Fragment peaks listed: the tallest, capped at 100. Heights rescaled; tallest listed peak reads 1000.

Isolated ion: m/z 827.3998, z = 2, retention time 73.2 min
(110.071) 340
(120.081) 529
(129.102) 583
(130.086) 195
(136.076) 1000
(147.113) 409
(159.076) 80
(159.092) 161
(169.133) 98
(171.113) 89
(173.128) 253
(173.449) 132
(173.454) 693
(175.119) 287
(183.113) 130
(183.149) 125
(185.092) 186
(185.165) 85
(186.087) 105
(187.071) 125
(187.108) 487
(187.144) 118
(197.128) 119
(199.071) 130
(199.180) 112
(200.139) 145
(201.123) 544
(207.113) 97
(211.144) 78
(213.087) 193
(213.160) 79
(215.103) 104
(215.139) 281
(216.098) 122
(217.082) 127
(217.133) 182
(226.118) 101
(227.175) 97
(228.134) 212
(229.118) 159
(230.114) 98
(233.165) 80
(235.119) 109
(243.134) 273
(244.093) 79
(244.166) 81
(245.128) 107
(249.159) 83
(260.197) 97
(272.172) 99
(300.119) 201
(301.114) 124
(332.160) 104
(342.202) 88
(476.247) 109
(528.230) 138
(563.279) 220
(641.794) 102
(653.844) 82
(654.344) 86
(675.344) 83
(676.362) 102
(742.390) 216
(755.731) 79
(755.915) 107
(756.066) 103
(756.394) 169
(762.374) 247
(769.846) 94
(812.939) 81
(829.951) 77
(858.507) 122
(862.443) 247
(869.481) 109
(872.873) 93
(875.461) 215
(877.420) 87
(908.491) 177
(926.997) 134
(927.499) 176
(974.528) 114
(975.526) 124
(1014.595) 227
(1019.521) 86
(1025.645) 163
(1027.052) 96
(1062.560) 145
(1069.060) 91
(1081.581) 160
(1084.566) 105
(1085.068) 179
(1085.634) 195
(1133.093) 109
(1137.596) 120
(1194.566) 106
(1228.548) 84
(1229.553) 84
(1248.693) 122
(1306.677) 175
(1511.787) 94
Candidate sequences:
  ESMPFSIWISGTNGK (prob. 99%)
Theoretical neutral mass: 1652.7868 Da
Intensity explained: 23%
Backbone bonds with an ion: 9 of 14
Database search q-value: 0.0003
Protein match: UDP-N-acetylmuramoylalanine--D-glutamate ligase (SMUL_2531, A0AA86AN25)
Residues: 83-97
Organism: Sulfurospirillum multivorans
Neutral mass: 1652.785 Da
Residues the ladder does not order: E1-S2, P4-F5, G11-G14
Fragment annotation: 120.081 is F immonium, 129.102 is y1-H2O, 130.086 is y1-NH3, 147.113 is y1, 159.092 is W immonium, 187.108 is y2-NH3, 199.071 is b2-H2O, 217.082 is b2, 476.247 is y5, 563.279 is y6, 653.844 is y12²⁺, 654.344 is y12²⁺ isotope, 676.362 is y7, 862.443 is y8, 975.526 is y9, 1062.560 is y10, 1306.677 is y12

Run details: Species listed for the study: Sulfurospirillum multivorans and Sulfurospirillum cavolei NBRC 109482. Sample conditions: material: cells; extract: crude extract, short SDS gel cleanup. Protein digestion was performed with trypsin. Instrument used: Orbitrap Fusion. Fragmentation used: HCD.